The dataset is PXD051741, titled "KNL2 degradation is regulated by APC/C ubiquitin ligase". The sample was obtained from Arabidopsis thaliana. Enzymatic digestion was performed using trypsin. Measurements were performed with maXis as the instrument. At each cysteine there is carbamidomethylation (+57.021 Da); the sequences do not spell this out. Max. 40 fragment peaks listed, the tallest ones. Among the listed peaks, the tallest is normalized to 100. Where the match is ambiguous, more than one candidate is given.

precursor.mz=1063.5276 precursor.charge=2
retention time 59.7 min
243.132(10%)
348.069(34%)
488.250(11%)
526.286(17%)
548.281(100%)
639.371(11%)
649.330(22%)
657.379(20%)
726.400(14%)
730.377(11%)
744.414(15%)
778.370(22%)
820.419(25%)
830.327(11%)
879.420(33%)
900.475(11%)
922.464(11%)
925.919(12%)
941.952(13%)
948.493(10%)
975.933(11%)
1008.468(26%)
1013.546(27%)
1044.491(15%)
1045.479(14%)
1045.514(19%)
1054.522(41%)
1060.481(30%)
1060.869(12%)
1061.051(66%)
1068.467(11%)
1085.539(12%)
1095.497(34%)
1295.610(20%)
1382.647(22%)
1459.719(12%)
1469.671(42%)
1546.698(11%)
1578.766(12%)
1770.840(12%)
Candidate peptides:
1. IELSTLSSSLSETETPFER (confidence 0.99)
Molecular formula: C91H148N22O36; Calculated monoisotopic mass: 2125.0427 Da; Mass error: -0.9 ppm; Matched intensity: 61%; Cleavages seen: 11 of 18; Measured neutral mass: 2125.041 Da; Stretches of unproven order: I1-E2, S4-L6, S9-L10, P16-R19
Labelled peaks:
- b2, 243.132
- b5-H2O, 526.286
- y4, 548.281
- b6-H2O, 639.371
- y5, 649.330
- b6, 657.379
- b7-H2O, 726.400
- b7, 744.414
- y6, 778.370
- y7, 879.420
- b9-H2O, 900.475
- y8, 1008.468
- b10-H2O, 1013.546
- p-H2O 2+, 1054.522
- y9, 1095.497
- y11, 1295.610
- y12, 1382.647
- b14-H2O, 1459.719
- y13, 1469.671
- b15, 1578.766
- y16, 1770.840